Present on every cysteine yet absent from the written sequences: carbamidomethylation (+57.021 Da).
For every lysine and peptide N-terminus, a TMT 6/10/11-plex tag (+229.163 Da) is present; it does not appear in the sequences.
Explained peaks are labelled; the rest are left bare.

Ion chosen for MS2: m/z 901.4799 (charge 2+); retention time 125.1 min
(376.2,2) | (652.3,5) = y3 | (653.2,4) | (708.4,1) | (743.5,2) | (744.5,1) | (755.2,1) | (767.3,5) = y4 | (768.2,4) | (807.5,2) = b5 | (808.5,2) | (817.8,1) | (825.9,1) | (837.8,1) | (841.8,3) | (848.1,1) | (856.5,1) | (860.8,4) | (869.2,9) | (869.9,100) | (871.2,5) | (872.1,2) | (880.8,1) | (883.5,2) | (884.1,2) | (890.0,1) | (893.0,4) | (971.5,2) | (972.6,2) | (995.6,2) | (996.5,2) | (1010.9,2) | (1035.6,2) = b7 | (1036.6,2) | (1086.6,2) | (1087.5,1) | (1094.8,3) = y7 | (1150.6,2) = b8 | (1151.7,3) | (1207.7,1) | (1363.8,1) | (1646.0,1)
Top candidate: M[Oxidation]SMLVLDDFEK
Certainty: medium, 65%
Other possibilities: MSM[Oxidation]LVLDDFEK [very low, 20%]
Species: Paratrimastix pyriformis
Measured neutral mass: 1800.945 Da

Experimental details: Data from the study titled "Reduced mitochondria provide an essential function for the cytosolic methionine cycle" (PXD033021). Material from Paratrimastix pyriformis was analysed. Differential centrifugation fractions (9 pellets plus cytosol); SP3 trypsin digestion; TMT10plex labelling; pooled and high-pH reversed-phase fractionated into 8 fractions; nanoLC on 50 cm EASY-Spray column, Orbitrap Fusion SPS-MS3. Conditions of this sample: material: cells; tmt channels: differential centrifugation subcellular fractions (LOPIT). Proteolytic enzyme: trypsin. Spectra were acquired by CID fragmentation; the instrument was Orbitrap Fusion. Fragment tolerance: 0.5 m/z.